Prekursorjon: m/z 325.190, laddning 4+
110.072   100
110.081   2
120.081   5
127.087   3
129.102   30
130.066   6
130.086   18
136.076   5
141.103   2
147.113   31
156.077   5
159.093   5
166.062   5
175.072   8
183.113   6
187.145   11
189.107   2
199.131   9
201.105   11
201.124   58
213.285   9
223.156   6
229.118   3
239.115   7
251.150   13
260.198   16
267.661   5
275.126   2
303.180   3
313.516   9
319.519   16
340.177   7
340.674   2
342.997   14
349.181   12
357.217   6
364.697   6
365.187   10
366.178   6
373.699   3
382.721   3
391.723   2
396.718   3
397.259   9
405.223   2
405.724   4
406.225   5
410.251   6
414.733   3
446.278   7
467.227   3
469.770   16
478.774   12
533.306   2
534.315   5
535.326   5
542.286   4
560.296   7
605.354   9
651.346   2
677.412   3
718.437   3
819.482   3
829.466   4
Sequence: LDIHTLAHHLK (99%)
Modified residues: none
Theoretical neutral mass: 1296.7303 Da
Cleavages seen: 9 of 10
Protein match: GTPase-activating protein and VPS9 domain-containing protein 1 (Gapvd1, Q6PAR5)
Species: Mus musculus
Measured neutral mass: 1296.731 Da
Stretches of unproven order: L1-D2
Ion assignments:
110.072   100 <imm. H>
110.081   2 <unassigned>
120.081   5 <unassigned>
127.087   3 <unassigned>
129.102   30 <y1-H2O+>
130.066   6 <unassigned>
130.086   18 <y1-NH3+>
136.076   5 <unassigned>
141.103   2 <unassigned>
147.113   31 <y1+>
156.077   5 <unassigned>
159.093   5 <unassigned>
166.062   5 <unassigned>
175.072   8 <unassigned>
183.113   6 <unassigned>
187.145   11 <unassigned>
189.107   2 <unassigned>
199.131   9 <y3++>
201.105   11 <unassigned>
201.124   58 <a2+>
213.285   9 <unassigned>
223.156   6 <internal IH-CO>
229.118   3 <b2+>
239.115   7 <internal HT>
251.150   13 <internal IH>
260.198   16 <y2+>
267.661   5 <y4++>
275.126   2 <internal HH>
303.180   3 <y5++>
313.516   9 <unassigned>
319.519   16 <y8+++>
340.177   7 <unassigned>
340.674   2 <unassigned>
342.997   14 <unassigned>
349.181   12 <unassigned>
357.217   6 <y9+++>
364.697   6 <unassigned>
365.187   10 <unassigned>
366.178   6 <internal DIH>
373.699   3 <unassigned>
382.721   3 <b7++>
391.723   2 <unassigned>
396.718   3 <unassigned>
397.259   9 <y3+>
405.223   2 <unassigned>
405.724   4 <unassigned>
406.225   5 <unassigned>
410.251   6 <y7++>
414.733   3 <unassigned>
446.278   7 <unassigned>
467.227   3 <internal DIHT>
469.770   16 <y8-H2O++>
478.774   12 <y8++>
533.306   2 <unassigned>
534.315   5 <y4+>
535.326   5 <y9++>
542.286   4 <unassigned>
560.296   7 <unassigned>
605.354   9 <y5+>
651.346   2 <unassigned>
677.412   3 <unassigned>
718.437   3 <y6+>
819.482   3 <y7+>
829.466   4 <unassigned>

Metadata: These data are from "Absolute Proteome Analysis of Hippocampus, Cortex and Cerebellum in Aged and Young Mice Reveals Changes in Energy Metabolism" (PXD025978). The sample material stems from Mus musculus. Conditions of this sample: strain: C57BL/10J; extract: SDS lysate, MED FASP LysC and trypsin digest. Peptides were produced with trypsin as the protease. Instrument = Q Exactive HF; fragmentation = HCD.